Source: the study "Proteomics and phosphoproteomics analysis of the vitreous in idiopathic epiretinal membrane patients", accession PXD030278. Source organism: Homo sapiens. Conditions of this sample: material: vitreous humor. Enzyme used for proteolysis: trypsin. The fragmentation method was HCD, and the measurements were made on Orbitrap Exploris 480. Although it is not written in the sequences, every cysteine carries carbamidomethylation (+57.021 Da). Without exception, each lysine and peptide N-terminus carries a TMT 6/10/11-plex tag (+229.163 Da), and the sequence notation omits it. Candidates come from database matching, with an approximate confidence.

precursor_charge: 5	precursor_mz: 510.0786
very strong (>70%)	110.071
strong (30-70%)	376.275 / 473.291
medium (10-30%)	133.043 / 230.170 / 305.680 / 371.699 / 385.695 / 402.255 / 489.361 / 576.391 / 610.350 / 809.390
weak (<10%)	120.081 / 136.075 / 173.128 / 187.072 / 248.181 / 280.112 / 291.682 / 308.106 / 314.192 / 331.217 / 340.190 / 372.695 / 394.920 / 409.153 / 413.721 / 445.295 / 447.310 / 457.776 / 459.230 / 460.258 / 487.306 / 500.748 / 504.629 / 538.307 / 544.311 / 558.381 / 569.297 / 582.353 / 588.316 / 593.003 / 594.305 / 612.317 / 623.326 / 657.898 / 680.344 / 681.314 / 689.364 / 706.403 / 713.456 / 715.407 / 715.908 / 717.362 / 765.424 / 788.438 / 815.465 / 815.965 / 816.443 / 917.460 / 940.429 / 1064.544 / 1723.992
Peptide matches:
  TAAHCFTVDDKEHSIK | 99%
Mods: only the fixed ones | Molecular formula: C103[13C]12H183N26[15N]3O33S | Bond coverage: 12 of 15 | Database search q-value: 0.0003 | From protein: Complement factor B (CFB, P00751) | Observed mass: 2545.357 Da | Order not shown by the fragments: T7-V8, D10-E12
Fragment assignments: immonium H (110.071), immonium F (120.081), immonium C(cam) (133.043), whole tag (230.170), CF-CO internal (280.112), b4++ (305.680), CF internal (308.106), b1 (331.217), y1 (376.275), b5++ (385.695), b2 (402.255), CFT internal (409.153), a3 (445.295), b6++ (459.230), b3 (473.291), KE internal (487.306), y2 (489.361), b7-H2O++ (500.748), y3-H2O (558.381), y3 (576.391), a4 (582.353), DDK internal (588.316), y11+++ (593.003), b4 (610.350), y7++ (657.898), y8-H2O++ (706.403), y4 (713.456), y8++ (715.407), y8++ M+1 (715.908), DDKE internal (717.362), y10++ (815.465), y10++ M+1 (815.965), b6 (917.460), y14-NH3++ (1064.544)